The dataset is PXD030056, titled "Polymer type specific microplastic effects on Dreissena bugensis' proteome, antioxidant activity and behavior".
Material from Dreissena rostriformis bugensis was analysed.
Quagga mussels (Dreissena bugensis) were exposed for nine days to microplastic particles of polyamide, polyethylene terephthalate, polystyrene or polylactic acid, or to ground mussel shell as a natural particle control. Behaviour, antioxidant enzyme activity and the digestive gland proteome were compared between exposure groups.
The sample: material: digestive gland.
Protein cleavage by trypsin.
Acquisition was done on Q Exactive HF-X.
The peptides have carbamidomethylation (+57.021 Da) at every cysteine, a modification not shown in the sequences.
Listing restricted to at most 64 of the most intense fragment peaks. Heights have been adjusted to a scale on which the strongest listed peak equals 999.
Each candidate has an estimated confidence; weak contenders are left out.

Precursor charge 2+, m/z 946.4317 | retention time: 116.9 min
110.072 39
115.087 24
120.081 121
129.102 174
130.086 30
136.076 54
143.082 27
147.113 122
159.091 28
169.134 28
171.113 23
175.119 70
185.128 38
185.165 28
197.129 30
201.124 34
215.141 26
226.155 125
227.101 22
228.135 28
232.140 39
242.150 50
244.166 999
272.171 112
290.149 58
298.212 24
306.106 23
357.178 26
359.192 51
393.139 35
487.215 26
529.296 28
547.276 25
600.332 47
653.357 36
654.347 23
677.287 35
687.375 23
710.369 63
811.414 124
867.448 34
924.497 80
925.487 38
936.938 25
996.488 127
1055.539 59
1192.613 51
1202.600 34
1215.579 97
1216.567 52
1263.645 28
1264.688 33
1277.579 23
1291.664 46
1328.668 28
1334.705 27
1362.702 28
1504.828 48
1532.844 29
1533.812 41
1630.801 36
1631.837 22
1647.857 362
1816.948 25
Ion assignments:
y1 175.119
y2 232.140
y7 710.369
y8 811.414
y9 924.497
y10 1055.539
y11 1215.579
y12 1328.668
b2 306.106
b3 393.139
b6 677.287
immonium H 110.072
immonium F 120.081
First choice: [+43.0058]-FDSGNLCMITGGHNLGR
Estimated confidence: probable, 90%
Modified residues: carbamylation on the N-terminus; Monoisotopic mass: 1890.8465 Da; Explained intensity: 19%; Bond coverage: 10 of 16; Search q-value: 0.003; Order not shown by the fragments: F1-D2, G4-N5, G11-L15